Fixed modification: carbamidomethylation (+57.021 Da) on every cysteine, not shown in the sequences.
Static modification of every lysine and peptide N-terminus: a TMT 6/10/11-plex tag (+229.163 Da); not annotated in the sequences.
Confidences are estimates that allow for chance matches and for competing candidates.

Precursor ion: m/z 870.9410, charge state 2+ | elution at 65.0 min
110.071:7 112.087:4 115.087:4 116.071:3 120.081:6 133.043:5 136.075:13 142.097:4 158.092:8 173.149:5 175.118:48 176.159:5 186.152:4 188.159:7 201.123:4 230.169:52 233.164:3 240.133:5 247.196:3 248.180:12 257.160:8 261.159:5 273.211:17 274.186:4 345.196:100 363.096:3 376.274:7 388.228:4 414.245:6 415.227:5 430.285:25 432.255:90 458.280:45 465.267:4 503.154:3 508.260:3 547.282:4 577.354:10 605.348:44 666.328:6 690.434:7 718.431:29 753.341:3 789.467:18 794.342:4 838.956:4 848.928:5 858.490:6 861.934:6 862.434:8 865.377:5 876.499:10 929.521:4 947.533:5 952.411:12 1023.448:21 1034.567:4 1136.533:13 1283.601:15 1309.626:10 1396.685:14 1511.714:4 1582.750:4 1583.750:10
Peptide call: DIFLASASCDGTVR
ID confidence: very high
Competing matches: -
Bonds covered: 12 of 13 | Measured neutral mass: 1739.867 Da | Residues whose order the peaks leave open: G11-T12
Peak labels:
* 112.087 = imm R-NH3
* 120.081 = imm F
* 133.043 = imm C(cam)
* 158.092 = y1-NH3
* 175.118 = y1
* 201.123 = internal TV
* 230.169 = intact tag
* 233.164 = internal IF-CO
* 257.160 = y2-NH3
* 261.159 = internal IF
* 274.186 = y2
* 345.196 = b1
* 363.096 = internal SCD
* 414.245 = y4-H2O
* 415.227 = y4-NH3
* 430.285 = a2
* 432.255 = y4
* 458.280 = b2
* 547.282 = y5
* 577.354 = a3
* 605.348 = b3
* 690.434 = a4
* 718.431 = b4
* 789.467 = b5
* 794.342 = y7
* 858.490 = b6-H2O
* 861.934 = precursor-H2O 2+
* 862.434 = precursor-NH3 2+
* 865.377 = y8
* 876.499 = b6
* 929.521 = b7-H2O
* 947.533 = b7
* 952.411 = y9
* 1023.448 = y10
* 1034.567 = b8
* 1136.533 = y11
* 1283.601 = y12
* 1309.626 = b10
* 1396.685 = y13

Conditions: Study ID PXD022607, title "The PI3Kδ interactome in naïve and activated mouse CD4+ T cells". Source organism: Mus musculus. The sample: material: CD4+ T cell blasts; extract: streptavidin affinity purification; mixed: p110δ-AviTag vs control pull-down, unstimulated vs TCR-stimulated. Protease for the digest: trypsin. Tandem mass spectra were obtained on Q Exactive Plus by means of HCD fragmentation.